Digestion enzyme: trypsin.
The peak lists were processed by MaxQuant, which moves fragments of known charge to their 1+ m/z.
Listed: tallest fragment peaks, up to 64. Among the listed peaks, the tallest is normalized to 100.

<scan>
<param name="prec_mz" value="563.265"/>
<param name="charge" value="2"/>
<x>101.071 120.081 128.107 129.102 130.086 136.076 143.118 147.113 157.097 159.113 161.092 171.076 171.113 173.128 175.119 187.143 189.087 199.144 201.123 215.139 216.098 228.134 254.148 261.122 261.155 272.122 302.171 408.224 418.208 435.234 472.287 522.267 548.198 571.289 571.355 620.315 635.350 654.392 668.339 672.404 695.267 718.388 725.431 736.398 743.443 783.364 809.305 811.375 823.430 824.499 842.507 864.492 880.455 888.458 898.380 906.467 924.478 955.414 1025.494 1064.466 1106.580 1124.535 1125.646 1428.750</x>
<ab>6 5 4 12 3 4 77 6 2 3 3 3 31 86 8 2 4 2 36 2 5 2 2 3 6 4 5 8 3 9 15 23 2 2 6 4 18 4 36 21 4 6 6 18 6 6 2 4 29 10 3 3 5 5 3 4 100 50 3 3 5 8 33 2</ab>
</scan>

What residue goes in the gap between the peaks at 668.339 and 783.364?
A difference of 115.025 is observed; it matches aspartate (D), residue mass 115.027.

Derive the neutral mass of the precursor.
Using (m/z − 1.00728) × 2, the mass is 1124.515 Da.

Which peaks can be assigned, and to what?
immonium F 120.081; y1-H2O 129.102; y1-NH3 130.086; immonium Y 136.076; a2 143.118; y1 147.113; b2 171.113; b3 228.134; y2 261.155; int(VGD) 272.122; y3 408.224; y4 571.289; y5 668.339; y6 783.364; y8 955.414

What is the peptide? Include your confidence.
1) AVGDDPYFNK	high